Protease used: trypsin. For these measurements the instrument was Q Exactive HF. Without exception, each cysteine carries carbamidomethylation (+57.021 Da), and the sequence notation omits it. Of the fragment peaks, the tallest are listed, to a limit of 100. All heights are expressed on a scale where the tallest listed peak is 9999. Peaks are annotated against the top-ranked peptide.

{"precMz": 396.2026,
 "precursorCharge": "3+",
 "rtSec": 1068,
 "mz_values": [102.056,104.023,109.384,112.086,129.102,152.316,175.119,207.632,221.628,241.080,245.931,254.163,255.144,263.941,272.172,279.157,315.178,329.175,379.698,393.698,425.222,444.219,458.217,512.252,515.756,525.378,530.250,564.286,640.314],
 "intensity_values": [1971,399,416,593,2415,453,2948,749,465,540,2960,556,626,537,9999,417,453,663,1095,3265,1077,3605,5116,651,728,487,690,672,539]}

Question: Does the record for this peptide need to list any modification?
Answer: No, there is none to report.

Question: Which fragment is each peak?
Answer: 102.056 = imm E; 112.086 = imm R-NH3; 175.119 = y1+; 221.628 = b3++; 254.163 = y2-H2O+; 255.144 = y2-NH3+; 272.172 = y2+; 329.175 = b5++; 393.698 = b6++; 425.222 = b3-NH3+; 458.217 = b7++; 512.252 = b4-NH3+; 515.756 = y8++; 530.250 = y4+; 640.314 = b5-NH3+

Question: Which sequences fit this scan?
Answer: RRESQEEPR
Probability: 0.99